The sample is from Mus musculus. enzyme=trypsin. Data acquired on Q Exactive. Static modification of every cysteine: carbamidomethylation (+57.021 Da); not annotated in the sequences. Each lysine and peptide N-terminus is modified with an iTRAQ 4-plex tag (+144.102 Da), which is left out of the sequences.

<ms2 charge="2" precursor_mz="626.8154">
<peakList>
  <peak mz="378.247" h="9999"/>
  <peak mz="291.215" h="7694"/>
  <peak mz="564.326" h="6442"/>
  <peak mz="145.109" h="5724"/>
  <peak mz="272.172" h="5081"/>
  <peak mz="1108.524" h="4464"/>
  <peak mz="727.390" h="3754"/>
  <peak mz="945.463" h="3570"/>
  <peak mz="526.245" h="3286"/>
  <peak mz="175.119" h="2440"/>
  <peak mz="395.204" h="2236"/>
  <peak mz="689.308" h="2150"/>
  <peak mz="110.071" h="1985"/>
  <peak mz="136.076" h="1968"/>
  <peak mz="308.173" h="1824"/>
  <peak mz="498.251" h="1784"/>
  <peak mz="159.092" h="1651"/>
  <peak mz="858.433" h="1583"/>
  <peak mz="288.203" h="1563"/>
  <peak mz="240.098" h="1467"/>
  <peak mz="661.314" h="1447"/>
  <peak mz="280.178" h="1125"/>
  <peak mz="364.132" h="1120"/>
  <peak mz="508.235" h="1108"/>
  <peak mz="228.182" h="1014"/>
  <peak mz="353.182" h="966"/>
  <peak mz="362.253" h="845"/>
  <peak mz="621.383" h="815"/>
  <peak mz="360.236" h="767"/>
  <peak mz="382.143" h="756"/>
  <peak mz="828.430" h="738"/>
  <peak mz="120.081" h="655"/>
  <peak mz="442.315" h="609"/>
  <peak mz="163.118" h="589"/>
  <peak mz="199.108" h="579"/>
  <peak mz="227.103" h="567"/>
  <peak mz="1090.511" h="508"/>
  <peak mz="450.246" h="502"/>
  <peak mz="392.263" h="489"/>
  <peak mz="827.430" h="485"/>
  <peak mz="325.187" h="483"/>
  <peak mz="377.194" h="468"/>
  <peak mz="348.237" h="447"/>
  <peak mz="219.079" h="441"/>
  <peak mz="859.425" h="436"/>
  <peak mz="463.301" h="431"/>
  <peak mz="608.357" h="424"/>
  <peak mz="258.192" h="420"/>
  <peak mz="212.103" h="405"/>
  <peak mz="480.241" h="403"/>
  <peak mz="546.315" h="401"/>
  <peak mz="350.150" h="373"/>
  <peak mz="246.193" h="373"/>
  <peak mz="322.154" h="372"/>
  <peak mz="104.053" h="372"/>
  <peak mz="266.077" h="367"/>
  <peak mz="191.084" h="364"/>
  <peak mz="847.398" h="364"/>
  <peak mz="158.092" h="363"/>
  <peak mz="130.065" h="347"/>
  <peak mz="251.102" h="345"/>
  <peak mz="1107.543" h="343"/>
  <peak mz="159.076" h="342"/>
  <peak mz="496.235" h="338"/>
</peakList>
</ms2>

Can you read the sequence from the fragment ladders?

The precursor has m/z 626.8154 and charge 2+, which gives a neutral mass of 1251.616 Da.

y series, read from the C-terminus, beginning at water plus a proton (19.018):
y1 291.215: +272.197 = K(+144.10)
y2 378.247: +87.032 = S
y3 564.326: +186.079 = W
y4 727.390: +163.064 = Y
y5 858.433: +131.043 = M
y6 945.463: +87.030 = S
Final y -> MH+: 307.16 = Y with the terminal +144.10

b ions in order from the N-terminus, measured from a proton (1.007):
b1 308.173: +307.166 = Y with the terminal +144.10
b2 395.204: +87.031 = S
b3 526.245: +131.041 = M
b4 689.308: +163.063 = Y
Last b ion to MH+ minus water: 545.30 = residues left unassigned

The peptide assignment is YSMYWSK, for which the calculated mass is 1251.620 Da.

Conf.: very strong
Peak labels:
* 104.053 = immonium M
* 136.076 = immonium Y
* 145.109 = tag ion
* 159.092 = immonium W
* 191.084 = SM-CO internal
* 219.079 = SM internal
* 280.178 = a_1
* 291.215 = y_1
* 308.173 = b_1
* 322.154 = YW-CO internal
* 350.150 = YW internal
* 360.236 = y_2-H2O
* 364.132 = SMY-H2O internal
* 377.194 = b_2-H2O
* 378.247 = y_2
* 382.143 = SMY internal
* 395.204 = b_2
* 498.251 = a_3
* 508.235 = b_3-H2O
* 526.245 = b_3
* 546.315 = y_3-H2O
* 564.326 = y_3
* 661.314 = a_4
* 689.308 = b_4
* 727.390 = y_4
* 858.433 = y_5
* 945.463 = y_6